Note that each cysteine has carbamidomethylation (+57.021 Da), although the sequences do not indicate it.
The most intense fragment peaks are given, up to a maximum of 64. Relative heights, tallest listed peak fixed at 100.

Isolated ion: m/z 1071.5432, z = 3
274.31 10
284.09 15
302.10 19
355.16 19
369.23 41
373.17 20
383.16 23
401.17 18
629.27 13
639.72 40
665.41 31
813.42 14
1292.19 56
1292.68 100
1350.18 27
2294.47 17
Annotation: none made
Possible peptides: unassigned

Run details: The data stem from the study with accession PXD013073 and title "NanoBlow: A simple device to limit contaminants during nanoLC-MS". The sample was sourced from Mus musculus. The study tests a simple gas-curtain device (NanoBlow) that keeps contaminant ions out of the mass spectrometer inlet during nanoLC-MS. A mouse brain tryptic digest was injected repeatedly at two peptide loads to follow contaminant build-up and peptide identifications over many injections. Conditions of this sample: material: brain tryptic digest; dose: 100 ng peptide injected. Digested with trypsin. Instrument used: Q Exactive. Fragmentation used: HCD.